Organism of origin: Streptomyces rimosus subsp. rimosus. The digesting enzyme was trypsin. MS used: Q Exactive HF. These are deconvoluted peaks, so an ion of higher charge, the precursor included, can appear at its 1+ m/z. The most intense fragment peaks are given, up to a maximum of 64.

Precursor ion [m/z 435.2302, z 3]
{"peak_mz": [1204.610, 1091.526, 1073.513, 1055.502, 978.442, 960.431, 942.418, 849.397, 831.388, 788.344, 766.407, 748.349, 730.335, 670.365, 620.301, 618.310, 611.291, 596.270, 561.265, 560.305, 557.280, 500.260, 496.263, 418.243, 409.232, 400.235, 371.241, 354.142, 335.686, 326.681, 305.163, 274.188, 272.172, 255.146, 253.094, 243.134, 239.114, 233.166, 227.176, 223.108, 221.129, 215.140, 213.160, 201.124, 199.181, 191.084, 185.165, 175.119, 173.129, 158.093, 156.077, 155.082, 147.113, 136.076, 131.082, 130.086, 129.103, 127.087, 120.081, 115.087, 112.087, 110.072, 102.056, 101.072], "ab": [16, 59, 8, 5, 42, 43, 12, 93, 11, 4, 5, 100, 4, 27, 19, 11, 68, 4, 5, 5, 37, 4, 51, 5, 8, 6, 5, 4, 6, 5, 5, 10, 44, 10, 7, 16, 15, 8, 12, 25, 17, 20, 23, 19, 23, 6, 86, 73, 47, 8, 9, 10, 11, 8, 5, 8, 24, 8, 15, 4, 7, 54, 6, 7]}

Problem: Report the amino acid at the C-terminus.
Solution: The residue is arginine (R).

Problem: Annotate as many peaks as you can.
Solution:
175.119 → y1+ +R
272.172 → y2+ +P
409.232 → y3+ +H
496.263 → y4+ +S
611.291 → y5+ +D
748.349 → y6+ +H
849.397 → y7+ +T
978.442 → y8+ +E
1091.526 → y9+ +L
1204.610 → y10+ +L
213.160 → b2+ +VL
158.093 → y1-NH3+
255.146 → y2-NH3+
730.335 → y6-H2O+
831.388 → y7-H2O+
960.431 → y8-H2O+
1073.513 → y9-H2O+
185.165 → a2+
199.181 → internal LL-CO
215.140 → internal LE-CO
227.176 → internal LL
239.114 → internal TH
243.134 → internal LE
253.094 → internal HD
354.142 → internal THD
102.056 → E immonium
110.072 → H immonium
112.087 → R-NH3 immonium

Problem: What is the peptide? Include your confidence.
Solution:
1. VLLETHDSHPR | 0.99

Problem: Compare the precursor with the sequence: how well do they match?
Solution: Calculated m/z 435.2300 implies an error of +0.6 ppm.